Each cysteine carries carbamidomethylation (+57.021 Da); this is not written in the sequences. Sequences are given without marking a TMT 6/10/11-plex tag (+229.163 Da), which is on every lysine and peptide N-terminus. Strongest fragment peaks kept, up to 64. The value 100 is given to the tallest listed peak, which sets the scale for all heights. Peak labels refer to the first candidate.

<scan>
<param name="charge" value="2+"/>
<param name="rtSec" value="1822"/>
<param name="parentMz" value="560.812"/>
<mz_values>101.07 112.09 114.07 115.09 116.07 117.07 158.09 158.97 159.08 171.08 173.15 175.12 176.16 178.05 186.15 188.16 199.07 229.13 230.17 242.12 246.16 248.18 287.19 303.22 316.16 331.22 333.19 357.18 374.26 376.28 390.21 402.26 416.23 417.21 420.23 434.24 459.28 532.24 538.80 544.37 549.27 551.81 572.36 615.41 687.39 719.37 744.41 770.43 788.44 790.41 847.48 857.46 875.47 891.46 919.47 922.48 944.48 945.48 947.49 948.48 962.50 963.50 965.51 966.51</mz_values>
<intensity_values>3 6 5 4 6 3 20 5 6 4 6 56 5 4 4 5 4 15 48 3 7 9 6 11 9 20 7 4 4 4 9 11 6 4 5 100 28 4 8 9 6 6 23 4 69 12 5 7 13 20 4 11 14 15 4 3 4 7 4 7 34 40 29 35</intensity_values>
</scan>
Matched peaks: y(1) 175.12, y(2) 246.16, y(3) 333.19, y(4) 434.24, y(5) 549.27, y(7) 719.37, y(8) 790.41, b(1) 331.22, b(2) 402.26, b(3) 459.28, b(4) 572.36, b(5) 687.39, b(6) 788.44, b(7) 875.47, y(1)-NH3 158.09, y(2)-NH3 229.13, y(3)-NH3 316.16, y(4)-H2O 416.23, y(4)-NH3 417.21, y(5)-NH3 532.24, b(6)-H2O 770.43, b(7)-H2O 857.46, a(1) 303.22, a(2) 374.26, a(4) 544.37, a(7) 847.48, parent-H2O^2 551.81, int. SA 159.08, int. AGLD 357.18, imm R-NH3 112.09, tag ion 230.17
Top hit: TAGLDTSAR
Confidence: almost certain
PTMs: only the fixed ones
Molecular formula: C43[13C]4H82N13[15N]O17
Explained intensity: 66%
Cleavages seen: 8 of 8
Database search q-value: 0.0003
Residues the ladder does not order: none

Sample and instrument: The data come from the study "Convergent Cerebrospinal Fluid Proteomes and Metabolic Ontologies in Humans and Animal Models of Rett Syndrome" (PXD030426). The study's record names Homo sapiens and Rattus norvegicus. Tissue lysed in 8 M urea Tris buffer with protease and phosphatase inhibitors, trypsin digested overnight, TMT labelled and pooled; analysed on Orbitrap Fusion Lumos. Proteins were subjected to digestion with trypsin. Instrument: Orbitrap Fusion Lumos; fragmentation: HCD.